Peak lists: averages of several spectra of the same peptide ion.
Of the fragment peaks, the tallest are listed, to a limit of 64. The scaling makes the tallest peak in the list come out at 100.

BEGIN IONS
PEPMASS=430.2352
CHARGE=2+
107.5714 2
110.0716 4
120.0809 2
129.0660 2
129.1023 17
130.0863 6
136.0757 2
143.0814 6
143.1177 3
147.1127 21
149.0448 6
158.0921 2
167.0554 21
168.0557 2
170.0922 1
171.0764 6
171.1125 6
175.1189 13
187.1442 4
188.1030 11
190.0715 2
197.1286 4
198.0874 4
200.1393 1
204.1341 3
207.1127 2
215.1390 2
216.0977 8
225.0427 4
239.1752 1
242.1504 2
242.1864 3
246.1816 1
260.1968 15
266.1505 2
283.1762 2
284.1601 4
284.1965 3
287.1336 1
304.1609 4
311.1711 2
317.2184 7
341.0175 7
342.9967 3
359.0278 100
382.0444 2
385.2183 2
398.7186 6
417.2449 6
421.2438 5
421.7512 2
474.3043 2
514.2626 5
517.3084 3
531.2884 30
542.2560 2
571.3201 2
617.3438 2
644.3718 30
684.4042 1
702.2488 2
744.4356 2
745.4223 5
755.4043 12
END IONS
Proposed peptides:
#1 NTLNIER [firm]
Theoretical neutral mass: 858.4559 Da; Matched intensity: 28%; Order taken from the database: none
Peak assignments: y1-NH3 = 158.0921, y1 = 175.1189, a2 = 188.1030, b2-H2O = 198.0874, b2 = 216.0977, y4++ = 266.1505, y2-NH3 = 287.1336, y2 = 304.1609, b3-H2O = 311.1711, y3 = 417.2449, y4-NH3 = 514.2626, y4 = 531.2884, y5 = 644.3718, y6 = 745.4223

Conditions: The sample was obtained from Escherichia coli. Tandem mass spectra were obtained by HCD.